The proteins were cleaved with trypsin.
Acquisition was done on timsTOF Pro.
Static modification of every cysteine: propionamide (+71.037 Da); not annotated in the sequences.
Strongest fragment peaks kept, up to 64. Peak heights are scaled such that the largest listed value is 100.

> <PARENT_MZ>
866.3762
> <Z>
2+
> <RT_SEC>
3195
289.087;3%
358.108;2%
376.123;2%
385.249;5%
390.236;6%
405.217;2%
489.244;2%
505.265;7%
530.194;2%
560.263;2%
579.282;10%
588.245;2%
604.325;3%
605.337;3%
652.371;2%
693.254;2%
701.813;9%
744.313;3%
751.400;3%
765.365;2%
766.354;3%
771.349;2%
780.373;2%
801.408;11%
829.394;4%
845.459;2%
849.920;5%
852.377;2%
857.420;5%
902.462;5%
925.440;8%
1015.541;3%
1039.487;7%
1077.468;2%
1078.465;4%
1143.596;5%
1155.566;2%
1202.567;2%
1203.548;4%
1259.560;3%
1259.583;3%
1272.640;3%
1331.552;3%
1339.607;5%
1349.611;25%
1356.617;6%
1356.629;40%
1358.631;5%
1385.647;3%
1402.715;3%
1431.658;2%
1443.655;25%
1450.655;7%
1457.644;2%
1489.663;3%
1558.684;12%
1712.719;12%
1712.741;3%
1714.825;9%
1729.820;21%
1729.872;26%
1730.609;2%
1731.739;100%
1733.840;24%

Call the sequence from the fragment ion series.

Taking the precursor at m/z 866.3762 with its charge of 2+, we get a neutral mass of 1730.738 Da.

y ladder, starting at 19.018 for water plus a proton, read from the C-terminus:
y? 390.236: +371.218 = residues left unassigned
y? 505.265: +115.029 = D
y? 604.325: +99.060 = V
y? 751.400: +147.075 = F
y? 925.440: +174.040 = C(+71.04)
y? 1039.487: +114.047 = N
y? 1202.567: +163.080 = Y
y? 1259.583: +57.016 = G
y? 1356.629: +97.046 = P
y? 1443.655: +87.026 = S
y? 1558.684: +115.029 = D
The whole peptide (MH+) lies 173.06 above the last y ion, matching M with the terminal +42.01

b ladder from the N-terminus, baseline proton = 1.007:
b2 289.087: +288.080 = a mass that would fit C(+71.04) + N
b3 376.123: +87.036 = S
b5 530.194: +154.071 = a mass that would fit G + P
b6 693.254: +163.060 = Y

Together the steps give [+42.0106]-MDSPGYNCFVD[gap 371.218], with each open stretch written as its mass.

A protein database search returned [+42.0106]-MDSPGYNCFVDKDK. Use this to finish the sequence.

371.218 Da is KDK, whose residues add up to 371.217.
The peptide's calculated mass is 1730.728 Da.

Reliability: 99%
Ion assignments: 390.236 y3; 505.265 y4; 604.325 y5; 751.400 y6; 925.440 y7; 1039.487 y8; 1202.567 y9; 1259.583 y10; 1356.629 y11; 1443.655 y12; 1558.684 y13; 289.087 b2; 376.123 b3; 530.194 b5; 693.254 b6; 1339.607 y11-NH3; 358.108 b3-H2O; 1731.739 p